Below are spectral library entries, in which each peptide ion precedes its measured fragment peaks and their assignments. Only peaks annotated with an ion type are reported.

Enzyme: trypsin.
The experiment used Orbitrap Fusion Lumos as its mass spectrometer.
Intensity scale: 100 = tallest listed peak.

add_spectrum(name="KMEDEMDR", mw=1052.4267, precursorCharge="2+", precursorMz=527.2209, m_z=[101.106, 104.052, 158.092, 175.119, 243.115, 260.141, 273.118, 389.182, 421.185, 550.228, 665.253, 776.284, 794.297, 879.319, 925.336], RelativeIntensity=[3, 2, 2, 24, 4, 5, 2, 2, 6, 20, 23, 9, 68, 2, 100], ann=["a1+", "imm(M)", "y1-NH3+", "y1+", "b2-NH3+", "b2+", "y2-NH3+", "b3+", "y3+", "y4+", "y5+", "y6-H2O+", "y6+", "b7+", "y7+"])
Match confidence: almost certain, 99%

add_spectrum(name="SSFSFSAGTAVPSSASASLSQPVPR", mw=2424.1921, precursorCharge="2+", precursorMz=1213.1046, m_z=[120.081, 235.108, 255.144, 272.171, 304.130, 322.141, 391.160, 468.293, 538.230, 683.385, 796.470, 854.366, 883.498, 925.407, 954.531, 1041.564, 1112.597, 1199.640, 1286.669, 1365.703, 1383.719, 1482.786, 1553.824, 1711.893, 1869.959], RelativeIntensity=[5, 3, 3, 5, 6, 2, 4, 7, 2, 3, 2, 2, 3, 2, 2, 4, 3, 2, 3, 8, 100, 14, 9, 9, 3], ann=["imm(F)", "int SF", "y2-NH3+", "y2+", "b3-H2O+", "b3+", "b4-H2O+", "y4+", "b5-H2O+", "y6+", "y7+", "b9-H2O+", "y8+", "b10-H2O+", "y9+", "y10+", "y11+", "y12+", "y13+", "y14-H2O+", "y14+", "y15+", "y16+", "y18+", "y20+"])
Match confidence: almost certain, 99%

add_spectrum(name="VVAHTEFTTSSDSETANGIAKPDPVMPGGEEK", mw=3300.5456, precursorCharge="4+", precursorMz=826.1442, m_z=[110.071, 120.080, 129.102, 147.113, 171.149, 200.139, 276.155, 285.155, 290.097, 341.144, 470.185, 508.287, 519.245, 598.284, 616.292, 637.335, 747.333, 784.394, 867.438, 885.449, 909.411, 943.453, 968.479, 986.488, 1055.525, 1155.528, 1275.562, 1283.631, 1638.820, 1709.842, 1810.884, 1939.929, 2026.957], RelativeIntensity=[9, 7, 29, 10, 10, 10, 8, 7, 6, 6, 8, 8, 11, 9, 100, 13, 32, 18, 28, 14, 8, 66, 18, 8, 6, 68, 7, 6, 20, 13, 21, 8, 9], ann=["imm(H)", "imm(F)", "y1-H2O+", "y1+", "a2+", "int AK", "y2+", "int NGI", "int SSD", "int PGGE", "int PGGEE", "b5+", "y5+", "y6-H2O+", "y6+", "b6+", "y7+", "b7+", "b8-H2O+", "b8+", "b18-NH3++", "y9+", "b9-H2O+", "b9+", "b10-H2O+", "y11+", "b12+", "y12+", "y16+", "y17+", "y18+", "y19+", "y20+"])
Match confidence: almost certain, 99%

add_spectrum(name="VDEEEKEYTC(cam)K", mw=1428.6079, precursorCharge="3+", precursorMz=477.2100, m_z=[102.055, 129.102, 130.086, 133.043, 147.113, 187.107, 215.102, 217.081, 231.097, 241.082, 245.076, 259.092, 289.131, 307.142, 374.119, 408.190, 571.253, 682.284, 700.295, 828.390, 939.421, 957.432, 1068.463, 1086.472, 1197.507, 1215.515, 1312.528, 1330.543], RelativeIntensity=[10, 40, 11, 10, 19, 18, 15, 30, 7, 8, 33, 12, 6, 38, 14, 27, 32, 14, 42, 43, 12, 31, 36, 30, 40, 22, 25, 100], ann=["imm(E)", "y1-H2O+", "y1-NH3+", "imm(C(cam))", "y1+", "a2+", "b2+", "int DE-CO", "int EE-CO", "int EE-H2O", "int DE", "int EE", "y2-H2O+", "y2+", "int DEE", "y3+", "y4+", "y5-H2O+", "y5+", "y6+", "y7-H2O+", "y7+", "y8-H2O+", "y8+", "y9-H2O+", "y9+", "y10-H2O+", "y10+"])
Match confidence: almost certain, 99%

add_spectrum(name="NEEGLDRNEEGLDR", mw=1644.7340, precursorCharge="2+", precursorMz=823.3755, m_z=[175.119, 216.097, 244.093, 273.118, 460.252, 589.290, 814.371, 832.378, 988.478, 1057.452, 1086.469, 1186.507, 1256.582, 1273.608, 1402.655, 1471.643, 1645.736], RelativeIntensity=[10, 2, 3, 1, 4, 2, 4, 3, 11, 2, 2, 2, 2, 8, 6, 3, 100], ann=["y1+", "a2+", "b2+", "y2-NH3+", "y4+", "y5+", "b7+", "y7+", "y8+", "b9+", "y9-NH3+", "b10+", "y11-NH3+", "y11+", "y12+", "b13+", "prec+"])
Match confidence: almost certain, 99%